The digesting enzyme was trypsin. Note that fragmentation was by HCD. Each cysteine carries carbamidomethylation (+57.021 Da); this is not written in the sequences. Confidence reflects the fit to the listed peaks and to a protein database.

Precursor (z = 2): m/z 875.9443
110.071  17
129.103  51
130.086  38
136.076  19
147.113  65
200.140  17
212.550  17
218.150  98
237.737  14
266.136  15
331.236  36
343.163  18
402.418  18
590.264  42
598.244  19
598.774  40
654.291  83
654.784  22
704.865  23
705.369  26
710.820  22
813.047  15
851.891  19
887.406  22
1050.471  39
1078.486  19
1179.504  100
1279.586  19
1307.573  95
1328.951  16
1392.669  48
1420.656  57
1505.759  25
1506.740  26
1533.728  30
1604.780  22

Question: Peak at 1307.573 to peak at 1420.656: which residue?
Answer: The gap equals 113.083 and corresponds to leucine or isoleucine (L/I), which has a residue mass of 113.084.

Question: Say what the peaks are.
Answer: 147.113 (y1+), 218.150 (y2+), 331.236 (y3+), 704.865 (y11++), 343.163 (b3+), 887.406 (b7+), 1050.471 (b8+), 1179.504 (b9+), 590.264 (b9++), 1307.573 (b10+), 654.291 (b10++), 1420.656 (b11+), 710.820 (b11++), 1533.728 (b12+), 1604.780 (b13+), 129.103 (y1-H2O+), 130.086 (y1-NH3+), 1505.759 (y12-H2O+), 1506.740 (y12-NH3+), 200.140 (a2+), 1392.669 (a11+), 136.076 (immonium Y), 705.369 (y11++ iso1)

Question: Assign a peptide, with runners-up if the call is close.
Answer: LNDMRQEYEQLIAK (confidence 0.99)